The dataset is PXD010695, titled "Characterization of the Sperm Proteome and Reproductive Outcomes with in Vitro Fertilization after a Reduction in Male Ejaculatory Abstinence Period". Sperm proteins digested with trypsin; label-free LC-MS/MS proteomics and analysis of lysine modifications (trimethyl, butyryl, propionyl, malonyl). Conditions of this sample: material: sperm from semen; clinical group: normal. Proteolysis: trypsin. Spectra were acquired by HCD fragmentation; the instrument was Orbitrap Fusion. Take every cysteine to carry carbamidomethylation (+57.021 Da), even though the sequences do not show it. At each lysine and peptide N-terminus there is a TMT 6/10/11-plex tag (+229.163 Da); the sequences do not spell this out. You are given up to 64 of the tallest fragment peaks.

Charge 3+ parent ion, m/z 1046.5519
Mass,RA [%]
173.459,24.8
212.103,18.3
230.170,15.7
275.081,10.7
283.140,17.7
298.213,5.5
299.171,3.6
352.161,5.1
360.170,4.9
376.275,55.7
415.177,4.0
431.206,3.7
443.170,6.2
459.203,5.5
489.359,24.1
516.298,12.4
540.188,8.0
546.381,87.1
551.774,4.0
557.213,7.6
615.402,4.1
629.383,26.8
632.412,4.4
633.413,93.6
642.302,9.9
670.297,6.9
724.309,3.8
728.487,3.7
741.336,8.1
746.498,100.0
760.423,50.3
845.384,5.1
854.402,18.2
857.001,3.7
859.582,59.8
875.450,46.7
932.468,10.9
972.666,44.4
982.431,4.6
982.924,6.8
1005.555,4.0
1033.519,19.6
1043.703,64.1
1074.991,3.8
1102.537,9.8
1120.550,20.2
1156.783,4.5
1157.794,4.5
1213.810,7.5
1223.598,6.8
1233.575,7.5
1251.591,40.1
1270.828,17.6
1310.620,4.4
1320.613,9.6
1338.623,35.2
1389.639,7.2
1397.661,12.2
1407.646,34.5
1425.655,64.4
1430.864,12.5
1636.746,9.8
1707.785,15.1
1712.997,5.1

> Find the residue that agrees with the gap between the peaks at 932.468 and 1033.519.
Observed difference: 101.051. Matching residue: threonine (T). Residue mass: 101.048.

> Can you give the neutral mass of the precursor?
3136.634 Da, where the mass equals 3 times (m/z − 1.00728).

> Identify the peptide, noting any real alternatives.
* GTQLMN[+0.9840]GTSMSSPNACGGIALILSGLK 0.99

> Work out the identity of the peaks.
internal PN: 212.103
whole tag: 230.170
internal CGG: 275.081
internal PNA: 283.140
internal IAL: 298.213
internal GGIA: 299.171
y1: 376.275
internal PNAC: 443.170
y2: 489.359
b3: 516.298
y3: 546.381
internal PNACGG: 557.213
y4-H2O: 615.402
b4: 629.383
y4: 633.413
y5-H2O: 728.487
y5: 746.498
b5: 760.423
y15++: 857.001
y6: 859.582
b6: 875.450
b7: 932.468
y7: 972.666
b8: 1033.519
y8: 1043.703
b9-H2O: 1102.537
b9: 1120.550
y9: 1156.783
y9 13C: 1157.794
y10: 1213.810
a10: 1223.598
b10-H2O: 1233.575
b10: 1251.591
y11: 1270.828
b11-H2O: 1320.613
b11: 1338.623
a12: 1397.661
b12-H2O: 1407.646
b12: 1425.655
y12: 1430.864
b14: 1636.746
b15: 1707.785
y15: 1712.997